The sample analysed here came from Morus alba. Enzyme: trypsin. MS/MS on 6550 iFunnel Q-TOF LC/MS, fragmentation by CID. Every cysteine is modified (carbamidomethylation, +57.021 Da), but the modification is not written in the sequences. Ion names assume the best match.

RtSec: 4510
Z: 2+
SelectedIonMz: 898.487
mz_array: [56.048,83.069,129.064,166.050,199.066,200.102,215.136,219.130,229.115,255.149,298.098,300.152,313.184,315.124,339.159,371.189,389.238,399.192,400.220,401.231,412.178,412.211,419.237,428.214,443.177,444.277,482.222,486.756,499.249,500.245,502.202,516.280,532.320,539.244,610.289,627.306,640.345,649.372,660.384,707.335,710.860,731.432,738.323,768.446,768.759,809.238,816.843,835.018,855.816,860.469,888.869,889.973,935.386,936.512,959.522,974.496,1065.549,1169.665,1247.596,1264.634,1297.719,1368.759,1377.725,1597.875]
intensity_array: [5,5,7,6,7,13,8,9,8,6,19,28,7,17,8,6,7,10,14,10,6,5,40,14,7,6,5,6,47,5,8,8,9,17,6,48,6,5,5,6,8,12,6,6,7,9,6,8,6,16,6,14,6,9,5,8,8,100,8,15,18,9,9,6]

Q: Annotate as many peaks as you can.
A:
419.237,y3 +PFR
532.320,y4 +I
660.384,y5 +Q
860.469,y7 +EA
959.522,y8 +V
1169.665,y10 +PL
1297.719,y11 +Q
649.372,y11^2
1368.759,y12 +A
200.102,b2 +AQ
315.124,b3 +D
428.214,b4 +L
499.249,b5 +A
627.306,b6 +Q
936.512,b9 +PLV
1065.549,b10 +E
1264.634,b12 +AQ
1377.725,b13 +I
298.098,b3-NH3
482.222,b5-NH3
610.289,b6-NH3
707.335,b7-NH3
1247.596,b12-NH3
400.220,a4
889.973,p-NH3^2
229.115,internal DL
300.152,internal DLA
313.184,internal LAQ

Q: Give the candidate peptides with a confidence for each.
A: AQDLAQPLVEAQIPFR - 99%

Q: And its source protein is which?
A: UspA domain-containing protein (L484_022222, W9R8A6, Morus notabilis), residues 115 to 130.

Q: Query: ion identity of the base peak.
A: The peak at m/z 1169.665 comes from y10, that is, the last 10 residues (PLVEAQIPFR), charge 1+.

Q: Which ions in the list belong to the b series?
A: b2, b3, b4, b5, b6, b9, b10, b12 and b13.

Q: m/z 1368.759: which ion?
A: The ion y12 gives the peak at m/z 1368.759; it corresponds to the last 12 residues (AQPLVEAQIPFR), charge 1+.